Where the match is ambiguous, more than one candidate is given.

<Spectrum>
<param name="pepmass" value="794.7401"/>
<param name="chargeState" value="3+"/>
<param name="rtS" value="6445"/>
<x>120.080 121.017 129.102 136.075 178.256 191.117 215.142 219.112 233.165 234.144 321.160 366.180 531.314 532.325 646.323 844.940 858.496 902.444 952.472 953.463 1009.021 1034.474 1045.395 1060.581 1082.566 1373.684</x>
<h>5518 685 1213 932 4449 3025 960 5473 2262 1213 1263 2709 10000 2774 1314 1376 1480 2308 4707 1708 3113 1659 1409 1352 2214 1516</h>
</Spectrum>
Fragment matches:
y2+: 234.144
y5+: 531.314
y8+: 858.496
y17++: 952.472
y18++: 1009.021
y19++: 1082.566
b2+: 219.112
b3+: 366.180
y1-H2O+: 129.102
b9-H2O+: 1034.474
a2+: 191.117
imm. F: 120.080
Sequence: FAFLTDLEDETNKLVDPSISK - 90%
Theoretical neutral mass: 2381.2002 Da
Matched intensity: 64%
Order not fixed by the main ion series: F1-A2, T5-K13, L14-D16, P17-I19, S20-K21

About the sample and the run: Peptides were produced with trypsin as the protease. Fragmentation was done with HCD.